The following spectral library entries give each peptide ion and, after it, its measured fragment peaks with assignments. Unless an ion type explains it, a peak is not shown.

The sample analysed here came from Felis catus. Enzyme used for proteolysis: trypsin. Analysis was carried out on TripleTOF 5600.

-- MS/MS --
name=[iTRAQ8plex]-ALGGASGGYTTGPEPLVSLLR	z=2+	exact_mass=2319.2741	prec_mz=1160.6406
(175.118) 59 (y1)
(305.210) 31 (whole tag)
(376.250) 143 (b1)
(401.286) 17 (y3)
(461.334) 17 (a2)
(489.330) 97 (b2)
(546.358) 43 (b3)
(582.350) 55 (y11-H2O++)
(587.386) 20 (y5)
(603.377) 39 (b4)
(674.404) 24 (b5)
(761.460) 29 (b6)
(797.532) 76 (y7)
(875.498) 19 (b8)
(1139.592) 18 (b10)
(1151.639) 25 (precursor-H2O++)
(1297.653) 16 (b12)
(2320.275) 999 (precursor)
Confidence: 99%

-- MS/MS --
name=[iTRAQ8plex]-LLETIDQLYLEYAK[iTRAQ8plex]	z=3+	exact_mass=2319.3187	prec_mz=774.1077
(136.077) 622 (imm(Y))
(215.140) 205 (internal TI)
(229.118) 158 (internal ID)
(243.135) 158 (internal LE)
(305.211) 349 (whole tag)
(330.168) 133 (internal TID)
(390.301) 105 (a1)
(418.297) 999 (b1)
(451.312) 884 (y1)
(503.386) 104 (a2)
(505.337) 240 (y2-NH3)
(522.356) 374 (y2)
(531.378) 412 (b2)
(660.431) 270 (b3)
(685.418) 481 (y3)
(743.457) 169 (b4-H2O)
(761.457) 496 (b4)
(874.558) 195 (b5)
(927.546) 212 (y5)
(989.572) 277 (b6)
(1090.593) 108 (y6)
(1117.640) 586 (b7)
(1230.713) 238 (b8)
Confidence: 99%

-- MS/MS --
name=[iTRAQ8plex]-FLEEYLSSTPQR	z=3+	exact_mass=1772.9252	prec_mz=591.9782
(102.056) 129 (imm(E))
(136.076) 999 (imm(Y))
(158.093) 65 (y1-NH3)
(175.119) 292 (y1)
(201.121) 46 (internal LS)
(226.117) 231 (internal PQ)
(241.082) 75 (internal EE-H2O)
(259.093) 105 (internal EE)
(286.149) 108 (y2-NH3)
(303.175) 45 (y2)
(305.210) 116 (whole tag)
(383.204) 352 (y3-NH3)
(400.228) 303 (y3)
(424.278) 202 (a1)
(452.276) 952 (b1)
(501.283) 76 (y4)
(537.375) 54 (a2)
(565.358) 398 (b2)
(588.313) 222 (y5)
(657.339) 45 (y6-H2O)
(666.405) 64 (a3)
(675.341) 965 (y6)
(694.397) 557 (b3)
(788.424) 292 (y7)
(823.439) 519 (b4)
(951.497) 69 (y8)
(986.510) 226 (b5)
Confidence: 99%